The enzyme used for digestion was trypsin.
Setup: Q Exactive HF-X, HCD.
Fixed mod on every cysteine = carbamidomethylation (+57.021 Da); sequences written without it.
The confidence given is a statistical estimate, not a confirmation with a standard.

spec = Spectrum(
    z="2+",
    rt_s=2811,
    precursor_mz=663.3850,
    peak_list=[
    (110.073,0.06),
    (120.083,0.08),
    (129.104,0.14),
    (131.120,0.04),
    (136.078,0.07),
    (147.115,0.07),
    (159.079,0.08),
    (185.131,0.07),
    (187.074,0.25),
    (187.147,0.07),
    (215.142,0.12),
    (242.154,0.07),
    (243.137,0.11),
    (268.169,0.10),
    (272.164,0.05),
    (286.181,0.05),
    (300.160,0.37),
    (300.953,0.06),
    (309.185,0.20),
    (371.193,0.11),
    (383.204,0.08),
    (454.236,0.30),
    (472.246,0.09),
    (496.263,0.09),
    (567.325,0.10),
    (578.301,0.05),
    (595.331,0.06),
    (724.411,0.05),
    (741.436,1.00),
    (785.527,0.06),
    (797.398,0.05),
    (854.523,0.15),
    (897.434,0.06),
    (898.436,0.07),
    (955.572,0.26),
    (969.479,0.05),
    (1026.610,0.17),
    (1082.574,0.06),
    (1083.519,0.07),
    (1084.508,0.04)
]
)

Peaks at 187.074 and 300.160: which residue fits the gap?
The separation is 113.086, consistent with leucine or isoleucine (L/I) at residue mass 113.084.

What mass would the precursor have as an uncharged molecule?
Mass (neutral) 1324.755 Da, computed as (m/z − 1.00728) × 2.

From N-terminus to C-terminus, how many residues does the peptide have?
Peptide length = 13 residues.

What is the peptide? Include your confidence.
- DALATIPNGNIVK (high)

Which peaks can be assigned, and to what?
  741.436 y7
  300.160 b3
  454.236 b5-H2O
  955.572 y9
  187.074 b2
  1026.610 y10
  854.523 y8
  129.104 y1-H2O
  215.142 internal-TI
  567.325 b6-H2O
  268.169 internal-LAT-H2O
  496.263 internal-PNGNI
  472.246 b5
  159.079 a2
  185.131 internal-AL
  147.115 y1
  187.147 internal-TI-CO
  595.331 internal-PNGNIV
  724.411 y7-NH3
  286.181 internal-LAT
  272.164 a3

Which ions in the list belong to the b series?
b2, b3 and b5.